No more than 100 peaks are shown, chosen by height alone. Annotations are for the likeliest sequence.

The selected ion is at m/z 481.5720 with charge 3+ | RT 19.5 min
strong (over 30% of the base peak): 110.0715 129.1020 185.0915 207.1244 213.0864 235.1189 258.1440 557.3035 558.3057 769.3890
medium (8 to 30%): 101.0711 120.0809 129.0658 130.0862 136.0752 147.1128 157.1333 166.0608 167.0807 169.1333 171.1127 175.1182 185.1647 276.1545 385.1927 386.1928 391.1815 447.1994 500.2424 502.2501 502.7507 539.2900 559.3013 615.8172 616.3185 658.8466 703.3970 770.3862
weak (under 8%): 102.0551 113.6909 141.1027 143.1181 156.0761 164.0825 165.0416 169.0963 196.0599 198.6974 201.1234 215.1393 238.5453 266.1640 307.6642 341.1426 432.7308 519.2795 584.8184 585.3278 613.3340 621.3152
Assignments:
y5: 557.3035
a2: 185.0915
b2: 213.0864
imm(H): 110.0715
y5 iso1: 558.3057
y7: 769.3890
y1: 175.1182
y5-H2O: 539.2900
y7 iso1: 770.3862
y9++: 502.2501
y9++ iso1: 502.7507
y7++: 385.1927
y12++: 615.8172
int. PHPD: 447.1994
int. PAGVPH: 559.3013
y12++ iso1: 616.3185
b4: 341.1426
Leading candidate: DPAGVPHPDPTPSR - 90%
Formula: C62H95N19O21; Precursor mass error: -0.6 ppm; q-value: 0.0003; Residues whose order the peaks leave open: D1-P2, A3-G4, P6-H7, P8-D9, P10-S13

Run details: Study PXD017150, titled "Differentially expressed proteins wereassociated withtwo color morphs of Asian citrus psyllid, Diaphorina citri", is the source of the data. Sample organism: Diaphorina citri. Whole psyllids cryoground, TCA/acetone precipitation, urea/TEAB resuspension, DTT reduction, MMTS alkylation, trypsin digestion, MCX SPE cleanup; LC-MS/MS on a Q Exactive. Digest: trypsin. Tandem mass spectra were obtained on Q Exactive.